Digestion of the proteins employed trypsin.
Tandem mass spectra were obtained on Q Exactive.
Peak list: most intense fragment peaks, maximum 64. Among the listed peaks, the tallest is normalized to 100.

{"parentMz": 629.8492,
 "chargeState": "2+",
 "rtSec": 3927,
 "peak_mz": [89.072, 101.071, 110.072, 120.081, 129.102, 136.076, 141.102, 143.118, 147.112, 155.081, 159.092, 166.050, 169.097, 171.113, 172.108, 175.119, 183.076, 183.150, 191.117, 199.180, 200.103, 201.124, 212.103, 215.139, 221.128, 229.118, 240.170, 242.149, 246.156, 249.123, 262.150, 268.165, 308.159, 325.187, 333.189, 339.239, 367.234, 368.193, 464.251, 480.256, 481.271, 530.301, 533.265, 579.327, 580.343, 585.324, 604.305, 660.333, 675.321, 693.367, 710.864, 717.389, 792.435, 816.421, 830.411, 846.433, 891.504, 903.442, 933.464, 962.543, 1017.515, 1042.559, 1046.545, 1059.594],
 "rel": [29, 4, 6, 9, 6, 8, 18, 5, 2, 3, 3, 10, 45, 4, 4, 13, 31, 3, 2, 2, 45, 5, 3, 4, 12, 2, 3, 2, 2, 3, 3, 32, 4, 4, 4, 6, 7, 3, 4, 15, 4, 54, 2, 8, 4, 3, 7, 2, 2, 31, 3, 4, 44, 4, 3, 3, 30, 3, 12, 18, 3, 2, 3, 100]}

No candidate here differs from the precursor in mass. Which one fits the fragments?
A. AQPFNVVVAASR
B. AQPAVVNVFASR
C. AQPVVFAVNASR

Best fit: B

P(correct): 0.99
Annotated peaks:
101.071 immonium Q
120.081 immonium F
141.102 internal PA-CO
143.118 internal AV-CO
169.097 internal PA
171.113 internal AV
172.108 a(2)
175.119 y(1)
183.076 b(2)-NH3
200.103 b(2)
262.150 y(2)
268.165 internal PAV
333.189 y(3)
367.234 internal PAVV
368.193 b(4)
480.256 y(4)
530.301 y(10)++
579.327 y(5)
580.343 internal PAVVNV
585.324 y(11)-H2O++
693.367 y(6)
792.435 y(7)
891.504 y(8)
962.543 y(9)
1042.559 y(10)-NH3
1059.594 y(10)